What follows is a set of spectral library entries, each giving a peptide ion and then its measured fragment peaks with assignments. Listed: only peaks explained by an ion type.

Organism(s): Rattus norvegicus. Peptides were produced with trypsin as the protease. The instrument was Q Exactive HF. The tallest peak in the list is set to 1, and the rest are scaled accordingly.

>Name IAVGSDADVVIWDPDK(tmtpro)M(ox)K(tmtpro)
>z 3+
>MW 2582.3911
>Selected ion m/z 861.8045
mass|rel_int|assignment
157.133|0.19|a(2)
185.128|0.38|b(2)
359.156|0.08|VGSD internal
401.165|0.06|DADV internal
451.320|0.11|y(1)
729.340|0.10|b(8)
828.409|0.06|b(9)
966.659|0.14|y(3)-CH4SO
1022.553|0.12|b(11)-H2O
1030.656|0.16|y(3)
1178.738|0.89|y(5)-CH4SO
1242.736|1.00|y(5)
1293.766|0.25|y(6)-CH4SO
1357.763|0.28|y(6)
1479.845|0.40|y(7)-CH4SO
1543.843|0.43|y(7)
1592.929|0.31|y(8)-CH4SO
1656.927|0.32|y(8)
1691.996|0.21|y(9)-CH4SO
1755.994|0.21|y(9)
1791.064|0.06|y(10)-CH4SO
Confidence in the match: 0.99